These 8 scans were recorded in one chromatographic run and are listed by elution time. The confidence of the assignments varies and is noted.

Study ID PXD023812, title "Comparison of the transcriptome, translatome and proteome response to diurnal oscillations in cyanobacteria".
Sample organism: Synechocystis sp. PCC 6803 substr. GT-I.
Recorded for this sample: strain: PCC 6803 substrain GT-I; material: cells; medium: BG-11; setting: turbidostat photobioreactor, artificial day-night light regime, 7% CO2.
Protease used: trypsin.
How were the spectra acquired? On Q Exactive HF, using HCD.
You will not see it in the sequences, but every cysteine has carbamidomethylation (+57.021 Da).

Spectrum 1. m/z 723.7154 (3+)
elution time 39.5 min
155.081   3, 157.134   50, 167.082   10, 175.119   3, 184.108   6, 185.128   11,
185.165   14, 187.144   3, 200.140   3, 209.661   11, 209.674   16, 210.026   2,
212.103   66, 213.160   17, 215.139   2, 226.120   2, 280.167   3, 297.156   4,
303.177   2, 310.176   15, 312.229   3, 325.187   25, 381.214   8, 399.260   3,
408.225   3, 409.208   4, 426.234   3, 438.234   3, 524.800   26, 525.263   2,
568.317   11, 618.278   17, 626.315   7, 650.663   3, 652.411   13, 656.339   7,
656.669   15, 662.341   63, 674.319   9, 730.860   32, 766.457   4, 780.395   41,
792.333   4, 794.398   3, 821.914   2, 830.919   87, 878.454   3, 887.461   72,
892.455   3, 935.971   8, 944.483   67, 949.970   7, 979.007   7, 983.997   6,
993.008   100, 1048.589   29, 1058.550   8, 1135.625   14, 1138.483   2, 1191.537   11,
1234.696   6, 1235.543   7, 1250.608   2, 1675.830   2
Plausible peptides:
1) AIPNLTVIRPAD(-h2o)GNETSGAYK (75%)
2) AIPNLTVIRPADGNE(-h2o)TSGAYK (5%)
Fragment matches, assuming the first: y2 (310.176); y3 (381.214); y4 (438.234); y5 (525.263); y6 (626.315); y12 (1191.537); y13^2 (674.319); y14^2 (730.860); y15^2 (780.395); y16^2 (830.919); y17^2 (887.461); y18^2 (944.483); y19^2 (993.008); y19^3 (662.341); b2 (185.128); y16-H2O^2 (821.914); y17-H2O^2 (878.454); y18-NH3^2 (935.971); y19-H2O^2 (983.997); a2 (157.134); int PN-CO (184.108); int VI-CO (185.165); int LT-CO (187.144); int PN (212.103); int VI (213.160); int LT (215.139); int IPN (325.187); int PNLT (426.234)

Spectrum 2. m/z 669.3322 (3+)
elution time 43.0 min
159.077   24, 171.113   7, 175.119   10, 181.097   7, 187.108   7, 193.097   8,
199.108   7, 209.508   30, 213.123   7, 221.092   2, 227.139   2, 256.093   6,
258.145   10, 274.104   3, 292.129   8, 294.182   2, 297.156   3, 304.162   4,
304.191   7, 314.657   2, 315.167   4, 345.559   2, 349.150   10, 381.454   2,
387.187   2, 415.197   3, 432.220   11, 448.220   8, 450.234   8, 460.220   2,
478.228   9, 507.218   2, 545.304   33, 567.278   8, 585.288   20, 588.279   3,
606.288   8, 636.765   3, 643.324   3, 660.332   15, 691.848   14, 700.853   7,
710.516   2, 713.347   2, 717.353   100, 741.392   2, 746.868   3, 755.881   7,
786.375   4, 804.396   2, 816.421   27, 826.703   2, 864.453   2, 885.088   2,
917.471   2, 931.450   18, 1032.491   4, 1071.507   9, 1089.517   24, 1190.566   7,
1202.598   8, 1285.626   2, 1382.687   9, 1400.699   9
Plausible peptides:
1) SAVGYQPTLGTDVGDLQER (99%)
Mass error: -0.2 ppm
Share of listed intensity explained: 84%
Backbone bonds with an ion: 16 of 18
Specificity: one end was not made by the enzyme
Fragment matches: y1 (175.119); y2 (304.162); y3 (432.220); y4 (545.304); y5 (660.332); y6 (717.353); y7 (816.421); y8 (931.450); y9 (1032.491); y10 (1089.517); y11 (1202.598); y13 (1400.699); y13^2 (700.853); b2 (159.077); b3 (258.145); b4 (315.167); b5 (478.228); b6 (606.288); b8 (804.396); b9 (917.471); b12 (1190.566); y3-NH3 (415.197); y10-H2O (1071.507); y12-H2O^2 (643.324); y13-H2O (1382.687); y13-H2O^2 (691.848); y14-H2O^2 (755.881); b4-H2O (297.156); b5-H2O (460.220); b6-H2O (588.279); b8-H2O (786.375); a5 (450.234); int AV (171.113); int PT-H2O (181.097); int GY-CO (193.097); int PT (199.108); int GY (221.092); int GTD-H2O (256.093); int GTD (274.104); int YQ (292.129); int GYQ (349.150); int LGTD (387.187); int VGYQ (448.220); int PTLGTD (585.288)

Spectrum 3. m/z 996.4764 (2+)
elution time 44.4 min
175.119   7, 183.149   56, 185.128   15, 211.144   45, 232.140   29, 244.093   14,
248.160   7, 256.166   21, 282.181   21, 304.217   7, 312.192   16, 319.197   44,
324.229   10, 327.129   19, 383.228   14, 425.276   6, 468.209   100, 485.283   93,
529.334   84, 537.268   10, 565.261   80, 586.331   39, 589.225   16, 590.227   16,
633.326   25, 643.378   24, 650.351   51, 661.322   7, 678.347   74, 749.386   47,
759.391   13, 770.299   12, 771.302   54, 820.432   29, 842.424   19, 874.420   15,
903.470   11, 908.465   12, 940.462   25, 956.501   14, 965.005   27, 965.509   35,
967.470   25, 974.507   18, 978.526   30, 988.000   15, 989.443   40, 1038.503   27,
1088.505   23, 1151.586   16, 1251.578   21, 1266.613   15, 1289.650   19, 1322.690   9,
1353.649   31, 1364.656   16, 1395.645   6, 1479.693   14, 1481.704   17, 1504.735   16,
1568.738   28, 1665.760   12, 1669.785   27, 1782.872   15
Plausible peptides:
1) ALAAN(deam)ADLYVN(deam)DAFGTAHR (85%)
Mass error: -0.1 ppm
Share of listed intensity explained: 12%
Backbone bonds with an ion: 11 of 18
Fragment matches: y1 (175.119); y7 (759.391); y8 (874.420); y9 (989.443); y10 (1088.505); y11 (1251.578); y12 (1364.656); y13 (1479.693); y15 (1665.760); b2 (185.128); b3 (256.166)

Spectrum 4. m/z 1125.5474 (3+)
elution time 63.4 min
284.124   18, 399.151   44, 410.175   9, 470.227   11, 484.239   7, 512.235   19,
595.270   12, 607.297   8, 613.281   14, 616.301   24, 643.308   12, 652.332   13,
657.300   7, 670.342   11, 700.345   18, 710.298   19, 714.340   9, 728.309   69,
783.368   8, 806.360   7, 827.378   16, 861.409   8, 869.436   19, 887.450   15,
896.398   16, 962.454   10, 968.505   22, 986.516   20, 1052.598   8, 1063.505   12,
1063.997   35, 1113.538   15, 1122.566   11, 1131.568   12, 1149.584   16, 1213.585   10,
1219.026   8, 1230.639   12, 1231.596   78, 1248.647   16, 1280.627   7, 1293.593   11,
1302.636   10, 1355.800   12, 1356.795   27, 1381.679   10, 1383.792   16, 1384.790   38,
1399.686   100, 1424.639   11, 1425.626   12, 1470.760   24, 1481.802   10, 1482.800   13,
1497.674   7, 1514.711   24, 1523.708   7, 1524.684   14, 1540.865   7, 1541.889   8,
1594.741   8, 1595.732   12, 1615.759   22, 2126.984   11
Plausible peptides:
1) EGSITSIQAVYVPADDLTDPAPATTFAHLDGTT (90%)
Mass error: +0.1 ppm
Share of listed intensity explained: 59%
Backbone bonds with an ion: 14 of 32
Specificity: one end was not made by the enzyme
Fragment matches: y6 (643.308); y7 (714.340); y8 (861.409); y9 (962.454); y10 (1063.505); y12 (1231.596); y12^2 (616.301); y13 (1302.636); y14 (1399.686); y14^2 (700.345); y15 (1514.711); y16 (1615.759); y21 (2126.984); y21^2 (1063.997); y22^2 (1113.538); b9 (887.450); b10 (986.516); b11 (1149.584); b12 (1248.647); y12-H2O (1213.585); y12-H2O^2 (607.297); y14-H2O (1381.679); b5-H2O (470.227); b7-H2O (670.342); b9-H2O (869.436); b10-H2O (968.505); b11-H2O (1131.568); b12-H2O (1230.639); int PAD (284.124); int PADD (399.151); int PADDL (512.235); int PADDLT (613.281)

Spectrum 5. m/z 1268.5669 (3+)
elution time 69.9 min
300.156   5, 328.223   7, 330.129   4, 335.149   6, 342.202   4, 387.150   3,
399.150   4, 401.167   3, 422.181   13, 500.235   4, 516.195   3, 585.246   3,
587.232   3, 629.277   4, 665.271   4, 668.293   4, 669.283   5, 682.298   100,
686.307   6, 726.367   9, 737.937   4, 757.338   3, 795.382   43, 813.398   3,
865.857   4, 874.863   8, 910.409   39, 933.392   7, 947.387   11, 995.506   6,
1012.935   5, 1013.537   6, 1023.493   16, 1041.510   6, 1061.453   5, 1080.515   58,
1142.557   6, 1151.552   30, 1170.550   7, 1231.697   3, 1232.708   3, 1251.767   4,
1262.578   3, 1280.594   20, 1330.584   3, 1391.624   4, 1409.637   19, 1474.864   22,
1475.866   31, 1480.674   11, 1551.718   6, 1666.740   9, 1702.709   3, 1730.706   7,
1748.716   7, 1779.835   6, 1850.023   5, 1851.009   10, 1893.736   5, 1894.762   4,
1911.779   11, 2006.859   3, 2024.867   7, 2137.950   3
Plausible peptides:
1) LITPDGESS(fo)IECSDDTYILDAAEEAGLDLPYSCR (75%)
Fragment matches: y2 (335.149); y3 (422.181); y4 (585.246); y5 (682.298); y6 (795.382); y7 (910.409); y8 (1023.493); y9 (1080.515); y10 (1151.552); y11 (1280.594); y12 (1409.637); y13 (1480.674); y14 (1551.718); y15 (1666.740); y16 (1779.835); b3 (328.223); b7 (726.367); b8 (813.398); b10 (1041.510); b11 (1170.550); b12 (1330.584); b16 (1748.716); b17 (1911.779); b18 (2024.867); b19 (2137.950); y5-NH3 (665.271); y12-H2O (1391.624); b16-H2O (1730.706); b18-H2O (2006.859); a11 (1142.557); int LDA (300.156); int AEE (330.129); int ILD (342.202); int DAAE (387.150); int PDGE (399.150); int AAEE (401.167)

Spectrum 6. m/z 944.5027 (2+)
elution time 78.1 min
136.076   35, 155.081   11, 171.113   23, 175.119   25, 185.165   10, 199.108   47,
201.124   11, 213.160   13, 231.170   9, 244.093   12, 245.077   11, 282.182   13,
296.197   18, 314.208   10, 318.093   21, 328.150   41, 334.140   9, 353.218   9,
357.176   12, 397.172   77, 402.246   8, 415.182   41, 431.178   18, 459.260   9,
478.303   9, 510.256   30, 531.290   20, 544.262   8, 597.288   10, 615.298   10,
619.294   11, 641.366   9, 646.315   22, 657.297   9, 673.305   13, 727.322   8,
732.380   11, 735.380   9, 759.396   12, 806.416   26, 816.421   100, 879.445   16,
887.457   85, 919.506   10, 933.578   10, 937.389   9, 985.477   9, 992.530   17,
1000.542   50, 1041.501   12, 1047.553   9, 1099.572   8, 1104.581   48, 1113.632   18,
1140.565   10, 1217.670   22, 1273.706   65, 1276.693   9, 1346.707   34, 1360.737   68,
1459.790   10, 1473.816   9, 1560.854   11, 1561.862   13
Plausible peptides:
1) (+26)-TAESISPAILFIDELDK (85%)
Mass error: +1.7 ppm
Share of listed intensity explained: 38%
Backbone bonds with an ion: 9 of 16
Fragment matches: y5 (619.294); y6 (732.380); y7 (879.445); y8 (992.530); y11 (1273.706); y12 (1360.737); y13 (1473.816); y14 (1560.854); b2 (199.108); b3 (328.150); b4 (415.182); b6 (615.298); b4-H2O (397.172); b5-H2O (510.256); b6-H2O (597.288); a2 (171.113); int PAI (282.182); y14 iso1 (1561.862)

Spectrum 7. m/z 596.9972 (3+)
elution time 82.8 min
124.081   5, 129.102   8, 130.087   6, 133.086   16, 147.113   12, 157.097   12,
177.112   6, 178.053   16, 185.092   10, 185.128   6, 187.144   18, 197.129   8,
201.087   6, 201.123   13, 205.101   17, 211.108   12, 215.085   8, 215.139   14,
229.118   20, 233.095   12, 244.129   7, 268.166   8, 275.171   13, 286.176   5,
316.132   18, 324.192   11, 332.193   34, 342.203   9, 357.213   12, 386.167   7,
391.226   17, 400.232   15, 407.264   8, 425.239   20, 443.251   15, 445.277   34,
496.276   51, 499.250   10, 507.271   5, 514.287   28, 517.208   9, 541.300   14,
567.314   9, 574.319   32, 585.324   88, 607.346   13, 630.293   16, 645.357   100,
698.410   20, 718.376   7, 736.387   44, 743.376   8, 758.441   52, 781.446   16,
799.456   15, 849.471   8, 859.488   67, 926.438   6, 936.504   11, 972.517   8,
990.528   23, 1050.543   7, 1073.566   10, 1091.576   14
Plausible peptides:
1) (+26)-TTLTAAITMTLAELGGAK (90%)
Mass error: -0.3 ppm
Share of listed intensity explained: 75%
Backbone bonds with an ion: 15 of 17
Fragment matches: y1 (147.113); y3 (275.171); y4 (332.193); y5 (445.277); y6 (574.319); y7 (645.357); y8 (758.441); y9 (859.488); y10 (990.528); y11 (1091.576); b2 (229.118); b3 (342.203); b4 (443.251); b5 (514.287); b6 (585.324); b7 (698.410); b8 (799.456); y1-H2O (129.102); y1-NH3 (130.087); y10-H2O (972.517); y11-H2O (1073.566); b2-H2O (211.108); b3-H2O (324.192); b4-H2O (425.239); b5-H2O (496.276); b6-H2O (567.314); b8-H2O (781.446); a2 (201.123); int AI (185.128); int TL-CO (187.144); int TL-H2O (197.129); int AE (201.087); int TM-CO (205.101); int TM-H2O (215.085); int TL (215.139); int TM (233.095); int TAA (244.129); int LTA-H2O (268.166); int LTA (286.176); int LTAA (357.213)

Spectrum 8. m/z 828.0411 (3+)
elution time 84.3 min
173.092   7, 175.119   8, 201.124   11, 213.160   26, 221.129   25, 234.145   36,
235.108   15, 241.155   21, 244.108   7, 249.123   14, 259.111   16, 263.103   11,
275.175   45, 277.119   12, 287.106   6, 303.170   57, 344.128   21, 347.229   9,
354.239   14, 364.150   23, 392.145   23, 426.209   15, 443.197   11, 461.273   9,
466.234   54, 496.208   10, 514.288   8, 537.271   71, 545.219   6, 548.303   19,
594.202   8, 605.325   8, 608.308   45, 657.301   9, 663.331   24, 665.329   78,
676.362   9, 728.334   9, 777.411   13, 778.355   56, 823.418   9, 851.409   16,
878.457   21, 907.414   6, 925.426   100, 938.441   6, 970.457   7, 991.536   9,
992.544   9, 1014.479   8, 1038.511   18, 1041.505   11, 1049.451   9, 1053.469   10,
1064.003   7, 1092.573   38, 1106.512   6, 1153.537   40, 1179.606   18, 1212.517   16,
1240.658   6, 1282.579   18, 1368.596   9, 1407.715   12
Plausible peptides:
1) (+26)-IYYAAGWSDFEDLFDDSNISK (90%)
Mass error: +0.1 ppm
Share of listed intensity explained: 64%
Backbone bonds with an ion: 18 of 20
Fragment matches: y2 (234.145); y3 (347.229); y4 (461.273); y5 (548.303); y6 (663.331); y7 (778.355); y8 (925.426); y9 (1038.511); y10 (1153.537); y11 (1282.579); b2 (303.170); b3 (466.234); b4 (537.271); b5 (608.308); b6 (665.329); b7 (851.409); b8 (938.441); b9 (1053.469); y8-H2O (907.414); a2 (275.175); a7 (823.418); int IS (201.124); int YA (235.108); int GW (244.108); int FE-CO (249.123); int DF (263.103); int FE (277.119); int DFE (392.145)